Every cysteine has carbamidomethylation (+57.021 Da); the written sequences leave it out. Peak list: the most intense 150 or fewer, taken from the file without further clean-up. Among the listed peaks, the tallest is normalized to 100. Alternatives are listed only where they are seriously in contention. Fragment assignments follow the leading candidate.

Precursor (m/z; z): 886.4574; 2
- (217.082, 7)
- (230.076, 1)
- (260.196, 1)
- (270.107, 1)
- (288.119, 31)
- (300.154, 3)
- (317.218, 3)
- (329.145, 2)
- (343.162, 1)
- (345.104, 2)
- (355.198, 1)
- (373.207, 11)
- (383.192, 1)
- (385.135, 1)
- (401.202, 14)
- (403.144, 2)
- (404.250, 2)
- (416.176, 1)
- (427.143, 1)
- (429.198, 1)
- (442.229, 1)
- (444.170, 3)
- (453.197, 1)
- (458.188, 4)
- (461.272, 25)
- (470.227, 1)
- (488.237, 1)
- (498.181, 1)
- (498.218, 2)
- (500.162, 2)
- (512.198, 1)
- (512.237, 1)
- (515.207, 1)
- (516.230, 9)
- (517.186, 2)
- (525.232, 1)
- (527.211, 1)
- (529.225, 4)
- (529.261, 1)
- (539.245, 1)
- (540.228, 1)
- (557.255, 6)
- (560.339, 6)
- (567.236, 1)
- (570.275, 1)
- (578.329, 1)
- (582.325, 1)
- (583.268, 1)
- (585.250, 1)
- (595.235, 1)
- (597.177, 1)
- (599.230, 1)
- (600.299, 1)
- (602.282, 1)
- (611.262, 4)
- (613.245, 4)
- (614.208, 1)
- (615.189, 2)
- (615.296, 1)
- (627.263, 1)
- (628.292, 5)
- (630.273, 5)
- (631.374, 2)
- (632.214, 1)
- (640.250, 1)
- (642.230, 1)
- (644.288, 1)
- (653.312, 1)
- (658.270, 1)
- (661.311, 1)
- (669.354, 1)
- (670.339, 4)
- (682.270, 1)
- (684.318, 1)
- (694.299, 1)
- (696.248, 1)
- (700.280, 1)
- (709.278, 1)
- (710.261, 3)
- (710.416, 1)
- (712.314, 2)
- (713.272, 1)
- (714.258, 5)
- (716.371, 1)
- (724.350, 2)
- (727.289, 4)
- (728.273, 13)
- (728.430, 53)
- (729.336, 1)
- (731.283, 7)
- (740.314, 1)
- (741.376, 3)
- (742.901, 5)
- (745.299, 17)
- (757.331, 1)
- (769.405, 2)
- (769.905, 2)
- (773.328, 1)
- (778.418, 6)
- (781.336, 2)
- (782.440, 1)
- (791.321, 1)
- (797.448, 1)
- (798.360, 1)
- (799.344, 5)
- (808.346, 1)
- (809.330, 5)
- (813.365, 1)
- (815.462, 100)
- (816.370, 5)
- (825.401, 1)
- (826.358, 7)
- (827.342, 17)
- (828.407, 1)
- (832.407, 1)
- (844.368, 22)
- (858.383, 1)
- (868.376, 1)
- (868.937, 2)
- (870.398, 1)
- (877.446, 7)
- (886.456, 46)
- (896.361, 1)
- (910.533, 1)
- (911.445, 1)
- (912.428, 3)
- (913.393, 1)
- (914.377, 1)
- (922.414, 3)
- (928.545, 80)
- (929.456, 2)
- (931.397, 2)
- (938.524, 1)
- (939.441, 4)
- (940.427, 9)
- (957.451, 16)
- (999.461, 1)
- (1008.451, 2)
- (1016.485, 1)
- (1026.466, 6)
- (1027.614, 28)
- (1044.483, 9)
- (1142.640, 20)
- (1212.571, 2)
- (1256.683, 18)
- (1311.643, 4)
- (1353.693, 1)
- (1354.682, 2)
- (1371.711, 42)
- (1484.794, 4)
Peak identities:
260.20 y2
317.22 y3
404.25 y4
461.27 y5
560.34 y6
631.37 y7
728.43 y8
815.46 y9
928.55 y10
1027.61 y11
1142.64 y12
1256.68 y13
1371.71 y14
1484.79 y15
742.90 y15++
778.42 y16++
217.08 b2
288.12 b3
401.20 b4
516.23 b5
630.27 b6
745.30 b7
844.37 b8
957.45 b9
1044.48 b10
1212.57 b12
1311.64 b13
710.42 y8-H2O
797.45 y9-H2O
910.53 y10-H2O
1353.69 y14-H2O
1354.68 y14-NH3
769.91 y16-NH3++
270.11 b3-H2O
383.19 b4-H2O
498.22 b5-H2O
613.25 b6-NH3
727.29 b7-H2O
728.27 b7-NH3
826.36 b8-H2O
827.34 b8-NH3
939.44 b9-H2O
940.43 b9-NH3
1026.47 b10-H2O
373.21 a4
488.24 a5
602.28 a6
816.37 a8
929.46 a9
1016.49 a10
877.45 precursor-H2O++
886.46 precursor++
230.08 int. DN
300.15 int. AID
329.15 int. NDV
343.16 int. IDN
345.10 int. DND
355.20 int. SPAV
429.20 int. EAID
442.23 int. NDVI
444.17 int. DNDV
458.19 int. IDND
ID: SEAIDNDVISPAVGSGIK
ID confidence: 0.99
Theoretical neutral mass: 1770.9000 Da | Intensity explained: 84% | Bonds covered: 15 of 17 | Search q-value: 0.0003 | Order not fixed by the main ion series: S1-E2, I17-K18

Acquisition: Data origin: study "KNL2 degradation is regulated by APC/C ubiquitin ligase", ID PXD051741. The sample was taken from Arabidopsis thaliana. Conditions of this sample: extract: IgG bead affinity purification, in-gel tryptic digest. The protein sample was treated with trypsin for digestion. These spectra were measured on maXis.